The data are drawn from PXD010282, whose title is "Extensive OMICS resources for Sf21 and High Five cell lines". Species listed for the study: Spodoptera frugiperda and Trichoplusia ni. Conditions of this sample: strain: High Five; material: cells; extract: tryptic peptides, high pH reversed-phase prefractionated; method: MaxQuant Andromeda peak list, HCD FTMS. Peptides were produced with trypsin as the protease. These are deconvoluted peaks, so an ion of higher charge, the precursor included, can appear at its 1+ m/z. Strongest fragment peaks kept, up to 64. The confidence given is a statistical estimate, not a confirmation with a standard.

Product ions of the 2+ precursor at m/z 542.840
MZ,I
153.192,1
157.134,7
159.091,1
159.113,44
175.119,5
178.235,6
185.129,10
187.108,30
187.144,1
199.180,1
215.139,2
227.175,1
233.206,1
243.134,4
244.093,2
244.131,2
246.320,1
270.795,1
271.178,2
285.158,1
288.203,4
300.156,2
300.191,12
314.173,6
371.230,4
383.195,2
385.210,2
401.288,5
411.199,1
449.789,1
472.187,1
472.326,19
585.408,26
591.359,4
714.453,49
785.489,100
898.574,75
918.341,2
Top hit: SVIAELALLR (almost certain)
Mods: none
Matched intensity: 94%
Backbone bonds with an ion: 8 of 9
Protein match: U5 small nuclear ribonucleoprotein 200 kDa helicase (LOC113505650, A0A7E5WTU0)
Position in protein: 1360-1369
Organism: Trichoplusia ni
Measured neutral mass: 1083.665 Da
Order not shown by the fragments: S1-V2
Ions assigned: 157.134 [IA-CO internal], 159.113 [a2], 175.119 [y1], 185.129 [IA internal], 187.108 [b2], 199.180 [LL-CO internal], 215.139 [EL-CO internal], 227.175 [LL internal], 243.134 [EL internal], 271.178 [y2-NH3], 288.203 [y2], 300.191 [b3], 314.173 [IAE internal], 371.230 [b4], 385.210 [AELA internal], 401.288 [y3], 449.789 [y8(2+)], 472.326 [y4], 585.408 [y5], 714.453 [y6], 785.489 [y7], 898.574 [y8]